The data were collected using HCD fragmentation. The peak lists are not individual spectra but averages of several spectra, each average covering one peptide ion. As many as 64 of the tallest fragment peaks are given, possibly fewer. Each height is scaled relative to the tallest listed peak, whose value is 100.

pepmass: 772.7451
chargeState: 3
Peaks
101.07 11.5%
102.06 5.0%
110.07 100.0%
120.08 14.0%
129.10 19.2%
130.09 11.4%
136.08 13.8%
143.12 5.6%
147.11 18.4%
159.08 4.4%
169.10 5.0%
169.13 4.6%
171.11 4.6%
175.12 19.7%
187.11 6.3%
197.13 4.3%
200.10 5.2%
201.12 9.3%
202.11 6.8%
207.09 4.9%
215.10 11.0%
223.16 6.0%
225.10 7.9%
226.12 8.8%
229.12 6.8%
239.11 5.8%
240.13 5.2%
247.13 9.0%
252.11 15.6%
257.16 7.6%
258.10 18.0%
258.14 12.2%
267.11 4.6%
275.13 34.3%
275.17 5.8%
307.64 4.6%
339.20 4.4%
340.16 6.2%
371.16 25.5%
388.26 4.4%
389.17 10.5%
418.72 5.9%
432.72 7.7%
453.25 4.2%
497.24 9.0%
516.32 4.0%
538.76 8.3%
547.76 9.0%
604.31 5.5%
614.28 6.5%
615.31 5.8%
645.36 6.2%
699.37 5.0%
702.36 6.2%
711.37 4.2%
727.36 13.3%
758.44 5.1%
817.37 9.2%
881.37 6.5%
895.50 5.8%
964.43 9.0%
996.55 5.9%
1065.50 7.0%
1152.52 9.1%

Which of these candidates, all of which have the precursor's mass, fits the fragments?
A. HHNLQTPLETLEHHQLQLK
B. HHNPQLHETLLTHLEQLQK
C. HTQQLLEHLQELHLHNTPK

Pick B, HHNPQLHETLLTHLEQLQK. b and y ions with a match: 4 for A, 18 for B and 2 for C.

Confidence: 0.99
Assignments: y1 = 147.11; y2 = 275.17; y3 = 388.26; y4 = 516.32; y5 = 645.36; y6 = 758.44; y7 = 895.50; y8 = 996.55; b2 = 275.13; b3 = 389.17; b5 = 614.28; b5^2 = 307.64; b6 = 727.36; b7^2 = 432.72; b8^2 = 497.24; b9^2 = 547.76; b10^2 = 604.31; b12^2 = 711.37; y1-H2O = 129.10; y1-NH3 = 130.09; y2-H2O = 257.16; y2-NH3 = 258.14; b3-H2O = 371.16; b9-H2O^2 = 538.76; b12-H2O^2 = 702.36; a2 = 247.13; a6 = 699.37; internal-PQ = 226.12; internal-TH = 239.11; internal-HN = 252.11; internal-HE = 267.11; internal-PQL = 339.20; internal-NPQ = 340.16; internal-NPQL = 453.25; imm. Q = 101.07; imm. E = 102.06; imm. H = 110.07